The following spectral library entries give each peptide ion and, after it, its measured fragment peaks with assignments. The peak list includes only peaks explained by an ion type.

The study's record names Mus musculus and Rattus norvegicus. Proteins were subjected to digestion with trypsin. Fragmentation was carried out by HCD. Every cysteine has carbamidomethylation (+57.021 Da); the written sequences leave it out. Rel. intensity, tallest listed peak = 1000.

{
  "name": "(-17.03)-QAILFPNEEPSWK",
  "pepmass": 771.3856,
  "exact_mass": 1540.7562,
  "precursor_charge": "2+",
  "mz": [986.4547,517.2752,120.0807,409.2430,381.2470,296.1605,129.1021,987.4443,147.1124,493.7325,1133.5231,159.0910,130.0864,268.1643,889.4161,102.0553,470.1843,538.2987,646.3203,969.4291,499.2631,101.0716,333.1886,567.2612],
  "abundance": [1000,494,418,393,309,295,249,238,233,203,146,143,138,106,105,102,101,89,82,77,76,74,72,69],
  "assignment": ["y8","y4","immonium F","b4","a4","b3","y1-H2O","y8 13C","y1","y8++","y9","immonium W","y1-NH3","a3","y7","immonium E","internal PNEE","b5-H2O","y5","y8-NH3","y4-H2O","immonium Q","y2","y9++"]
}
Certainty: almost certain, 99%

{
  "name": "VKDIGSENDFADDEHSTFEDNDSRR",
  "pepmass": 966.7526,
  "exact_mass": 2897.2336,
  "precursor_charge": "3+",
  "mz": [1221.9893,1336.0359,343.1974,970.9020,1278.5253,228.1703,1327.5300,804.3309,746.8247,933.7283,961.0844,418.2511,1085.4381,1193.4843,175.1189,647.3261,682.2975,1212.9811,1149.9739,897.3715,456.2825,428.2867,613.7746,1327.0323,958.4352,324.1655,1184.9701,1270.0189,960.7501,357.2129,1028.4180,1076.9137,629.3118,1077.4298,1140.9402,414.2333,211.1442,325.1859,513.2982,244.1288],
  "abundance": [1000,678,523,516,450,431,367,327,324,295,253,237,237,234,230,225,210,175,166,158,145,134,119,117,116,115,88,87,85,85,77,75,73,68,68,64,63,62,60,59],
  "assignment": ["y21++","y23++","b3","y16++","y22++","b2","y23-NH3++","y13++","y12++","y24+++","precursor-NH3+++","y3","y18++","y20++","y1","y5","y11++","y21-H2O++","y19++","y15++","b4","a4","y10++","y23-H2O++","b9","y5++","y20-NH3++","y22-NH3++","precursor-H2O+++","internal KDI","y17++","y18-NH3++","y5-H2O","y18-NH3++ 13C","y19-H2O++","internal KDIG","b2-NH3","b3-H2O","b5","internal KD"]
}
Certainty: almost certain, 99%

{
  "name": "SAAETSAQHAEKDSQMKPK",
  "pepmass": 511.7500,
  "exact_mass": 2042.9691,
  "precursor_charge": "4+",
  "mz": [131.0812,129.1021,159.0760,843.9124,244.1645,843.4101,792.8868,562.6121,102.0551,649.8289,749.3810,147.1121,226.1548,110.0714,705.3445,230.1135,834.4082,713.8654,528.9320,718.3803,899.4273,833.4168,704.8510,629.3029],
  "abundance": [1000,677,534,352,318,281,238,208,154,127,123,107,102,93,78,59,57,54,50,47,45,44,44,43],
  "assignment": ["a2","y1-H2O","b2","y15++ 13C","y2","y15++","y14++","y15+++","immonium E","y11++","y13++","y1","y2-H2O","immonium H","y12-NH3++","b3","y15-H2O++","y12++","y14+++","y6","y16-NH3++","y7","y12-H2O++","y17+++"]
}
Certainty: almost certain, 99%